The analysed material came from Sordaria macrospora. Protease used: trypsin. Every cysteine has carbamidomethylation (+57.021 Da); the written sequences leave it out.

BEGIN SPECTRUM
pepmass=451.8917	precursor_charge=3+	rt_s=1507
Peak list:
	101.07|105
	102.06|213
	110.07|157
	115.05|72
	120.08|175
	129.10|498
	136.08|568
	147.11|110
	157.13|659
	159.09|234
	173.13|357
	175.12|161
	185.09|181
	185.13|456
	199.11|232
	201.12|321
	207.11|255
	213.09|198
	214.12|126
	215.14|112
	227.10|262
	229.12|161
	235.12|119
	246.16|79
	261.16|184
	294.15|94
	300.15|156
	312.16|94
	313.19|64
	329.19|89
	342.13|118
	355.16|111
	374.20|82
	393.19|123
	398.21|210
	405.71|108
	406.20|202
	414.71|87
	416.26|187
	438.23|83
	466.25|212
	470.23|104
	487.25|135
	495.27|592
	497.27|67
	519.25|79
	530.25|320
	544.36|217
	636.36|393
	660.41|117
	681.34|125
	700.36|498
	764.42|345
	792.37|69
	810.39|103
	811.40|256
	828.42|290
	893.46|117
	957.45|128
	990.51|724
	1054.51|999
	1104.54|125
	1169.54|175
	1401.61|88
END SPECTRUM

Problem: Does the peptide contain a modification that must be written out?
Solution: Yep: oxidation on M10.

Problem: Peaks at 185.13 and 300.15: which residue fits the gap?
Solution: Delta = 115.02; match: aspartate (D) (residue mass 115.03).

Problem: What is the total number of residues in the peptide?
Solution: 12 residues long.

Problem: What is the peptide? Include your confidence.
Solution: LADPEQGIHM[Oxidation]AR, confident

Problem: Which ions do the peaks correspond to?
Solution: 175.12: y(1) | 246.16: y(2) | 393.19: y(3) | 530.25: y(4) | 700.36: y(6) | 828.42: y(7) | 414.71: y(7)++ | 957.45: y(8) | 1054.51: y(9) | 1169.54: y(10) | 185.13: b(2) | 300.15: b(3) | 329.19: y(3)-CH4SO | 466.25: y(4)-CH4SO | 636.36: y(6)-CH4SO | 764.42: y(7)-CH4SO | 811.40: y(7)-NH3 | 406.20: y(7)-NH3++ | 893.46: y(8)-CH4SO | 470.23: y(8)-H2O++ | 990.51: y(9)-CH4SO | 519.25: y(9)-NH3++ | 157.13: a(2) | 342.13: DPE internal | 355.16: PEQ internal | 101.07: imm(Q) | 102.06: imm(E) | 110.07: imm(H)
Apparently also in the isolation window: GGVETVEWPHNK, charge 3, m/z 451.56; its peaks: 115.05: b(2) | 147.11: y(1) | 214.12: b(3) | 261.16: y(2) | 398.21: y(3) | 495.27: y(4) | 681.34: y(5) | 810.39: y(6)